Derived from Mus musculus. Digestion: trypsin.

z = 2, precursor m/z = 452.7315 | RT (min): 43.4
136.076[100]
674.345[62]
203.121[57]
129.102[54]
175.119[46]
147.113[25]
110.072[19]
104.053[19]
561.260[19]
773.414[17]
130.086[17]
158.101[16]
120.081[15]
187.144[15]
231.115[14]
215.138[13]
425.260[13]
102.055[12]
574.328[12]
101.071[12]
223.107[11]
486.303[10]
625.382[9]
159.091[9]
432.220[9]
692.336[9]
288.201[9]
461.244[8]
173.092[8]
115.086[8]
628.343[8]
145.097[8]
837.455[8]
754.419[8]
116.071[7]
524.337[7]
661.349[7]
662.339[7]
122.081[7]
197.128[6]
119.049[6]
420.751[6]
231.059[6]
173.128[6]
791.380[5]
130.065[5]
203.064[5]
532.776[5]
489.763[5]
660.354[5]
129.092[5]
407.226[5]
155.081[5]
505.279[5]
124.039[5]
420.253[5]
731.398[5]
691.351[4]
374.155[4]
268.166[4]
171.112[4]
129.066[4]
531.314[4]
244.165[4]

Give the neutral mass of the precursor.
Computed: 903.448 Da. Method: (m/z − 1.00728) × 2.

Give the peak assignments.
Imm-Q	101.071
Imm-E	102.055
Imm-M	104.053
y1	175.119
a2	203.121
b2	231.115
y3	432.220
y4	561.260
y5	674.345
y6	773.414

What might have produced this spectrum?
MVLEQER (very high)

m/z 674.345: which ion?
The peak at m/z 674.345 is assigned to y5, which represents the last 5 residues (LEQER), charge 1+.